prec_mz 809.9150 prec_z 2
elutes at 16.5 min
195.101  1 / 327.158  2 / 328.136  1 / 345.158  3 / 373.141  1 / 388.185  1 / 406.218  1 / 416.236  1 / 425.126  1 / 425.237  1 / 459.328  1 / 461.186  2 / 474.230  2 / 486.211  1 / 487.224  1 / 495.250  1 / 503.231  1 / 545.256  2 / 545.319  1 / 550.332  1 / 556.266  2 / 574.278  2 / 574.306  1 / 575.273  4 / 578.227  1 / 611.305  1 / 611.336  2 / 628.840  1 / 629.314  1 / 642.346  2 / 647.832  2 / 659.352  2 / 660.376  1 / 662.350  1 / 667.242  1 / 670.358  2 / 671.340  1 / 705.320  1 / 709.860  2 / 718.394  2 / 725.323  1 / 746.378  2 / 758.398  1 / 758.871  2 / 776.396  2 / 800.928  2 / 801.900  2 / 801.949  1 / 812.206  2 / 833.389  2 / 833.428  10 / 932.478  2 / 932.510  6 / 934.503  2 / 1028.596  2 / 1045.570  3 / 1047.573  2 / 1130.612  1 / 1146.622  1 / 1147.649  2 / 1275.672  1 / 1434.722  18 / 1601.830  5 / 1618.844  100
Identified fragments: 345.158 (b3) | 388.185 (y4-NH3) | 556.266 (b5-H2O) | 574.278 (b5) | 628.840 (y12-H2O^2) | 662.350 (y6) | 776.396 (y7) | 833.428 (y8) | 932.478 (y9) | 1045.570 (y10) | 1146.622 (y11) | 1434.722 (y13)
Suggested sequence: LAC(cam)QTIVGNKENSGK
Probability correct: 90%
Modifications: carbamidomethylation on C3 | Theoretical neutral mass: 1617.8145 Da | Error: +0.6 ppm | Intensity explained: 20% | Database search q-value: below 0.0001 | Neutral mass: 1617.815 Da

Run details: Organism: Arabidopsis thaliana. The digestion used trypsin. Instrument used: timsTOF Pro. Fragmentation used: CID.